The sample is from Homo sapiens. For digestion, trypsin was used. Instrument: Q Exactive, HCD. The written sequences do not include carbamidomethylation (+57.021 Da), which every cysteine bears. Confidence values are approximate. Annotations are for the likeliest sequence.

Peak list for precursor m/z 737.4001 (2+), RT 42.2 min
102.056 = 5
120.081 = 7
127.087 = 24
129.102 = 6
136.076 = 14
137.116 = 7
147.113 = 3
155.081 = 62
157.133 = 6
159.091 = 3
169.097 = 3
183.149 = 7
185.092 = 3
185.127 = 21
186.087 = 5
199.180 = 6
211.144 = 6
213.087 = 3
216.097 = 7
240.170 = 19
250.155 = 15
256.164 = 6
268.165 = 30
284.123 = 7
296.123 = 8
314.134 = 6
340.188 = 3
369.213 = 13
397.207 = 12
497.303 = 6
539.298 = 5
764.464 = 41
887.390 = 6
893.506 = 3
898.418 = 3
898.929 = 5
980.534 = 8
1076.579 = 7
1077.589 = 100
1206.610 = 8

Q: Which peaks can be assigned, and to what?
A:
  185.127 y1 +R(+10.01)
  256.164 y2 +A
  497.303 y5 +VAA
  764.464 y8 +PAV
  893.506 y9 +E
  980.534 y10 +S
  1077.589 y11 +P
  539.298 y11++
  155.081 b2 +GP
  268.165 b3 +L
  397.207 b4 +E
  250.155 b3-H2O
  127.087 a2
  240.170 a3
  369.213 a4
  169.097 internal PA
  183.149 internal PL-CO
  185.092 internal PS
  211.144 internal PL
  296.123 internal EPS-H2O
  314.134 internal EPS
  340.188 internal PLE
  102.056 immonium E

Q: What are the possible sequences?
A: GPLEPSEPAVVAAAR(+10.01)
How sure: very high

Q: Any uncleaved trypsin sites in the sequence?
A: No missed cleavages.

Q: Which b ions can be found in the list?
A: b2, b3 and b4.

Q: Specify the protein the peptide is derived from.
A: DNA-3-methyladenine glycosylase (MPG, P29372), residues 247 to 261.

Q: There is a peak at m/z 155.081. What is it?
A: The ion at m/z 155.081 is b2, corresponding to the first 2 residues (GP), charge 1+.